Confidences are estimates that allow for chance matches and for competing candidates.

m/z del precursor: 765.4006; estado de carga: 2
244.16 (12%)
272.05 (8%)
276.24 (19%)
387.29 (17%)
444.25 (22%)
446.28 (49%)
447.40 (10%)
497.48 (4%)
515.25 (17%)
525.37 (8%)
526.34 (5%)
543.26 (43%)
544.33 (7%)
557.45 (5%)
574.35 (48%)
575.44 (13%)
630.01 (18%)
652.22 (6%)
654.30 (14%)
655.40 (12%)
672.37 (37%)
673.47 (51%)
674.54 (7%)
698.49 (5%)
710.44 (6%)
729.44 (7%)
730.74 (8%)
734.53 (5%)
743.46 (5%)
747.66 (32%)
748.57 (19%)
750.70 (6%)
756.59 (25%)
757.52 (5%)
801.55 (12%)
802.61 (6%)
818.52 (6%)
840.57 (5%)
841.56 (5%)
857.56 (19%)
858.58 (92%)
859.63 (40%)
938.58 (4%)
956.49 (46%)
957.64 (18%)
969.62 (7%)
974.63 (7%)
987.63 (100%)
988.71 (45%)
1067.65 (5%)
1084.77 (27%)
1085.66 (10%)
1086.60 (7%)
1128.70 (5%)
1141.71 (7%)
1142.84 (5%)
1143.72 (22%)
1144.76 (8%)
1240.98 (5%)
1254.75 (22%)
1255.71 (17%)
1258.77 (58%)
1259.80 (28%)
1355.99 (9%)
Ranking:
1. [+57.0215]-TLDGVEGQVQGITR (prob. 70%)
Measured neutral mass: 1528.787 Da
Peak assignments: 244.16 = a2 | 276.24 = y2 | 387.29 = b3 | 444.25 = b4 | 446.28 = y4 | 447.40 = y4 isotope | 525.37 = b5-H2O | 543.26 = b5 | 544.33 = b5 isotope | 557.45 = y5-NH3 | 574.35 = y5 | 575.44 = y5 isotope | 630.01 = y12++ | 654.30 = b6-H2O | 672.37 = b6 | 673.47 = y6 | 674.54 = y6 isotope | 729.44 = b7 | 756.59 = parent-H2O++ | 801.55 = y7 | 802.61 = y7 isotope | 857.56 = b8 | 858.58 = y8 | 859.63 = y8 isotope | 938.58 = b9-H2O | 956.49 = b9 | 957.64 = b9 isotope | 969.62 = y9-H2O | 987.63 = y9 | 988.71 = y9 isotope | 1067.65 = b10-NH3 | 1141.71 = b11 | 1142.84 = b11 isotope | 1143.72 = y11 | 1144.76 = y11 isotope | 1254.75 = b12 | 1255.71 = b12 isotope | 1258.77 = y12 | 1259.80 = y12 isotope

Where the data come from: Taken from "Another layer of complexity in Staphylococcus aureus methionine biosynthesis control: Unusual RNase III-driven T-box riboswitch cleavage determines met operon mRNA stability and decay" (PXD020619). Sample organism: Staphylococcus aureus subsp. aureus str. Newman. For digestion, trypsin was used. Spectra were acquired by CID fragmentation. Expect fragment mass errors of up to 0.5 m/z.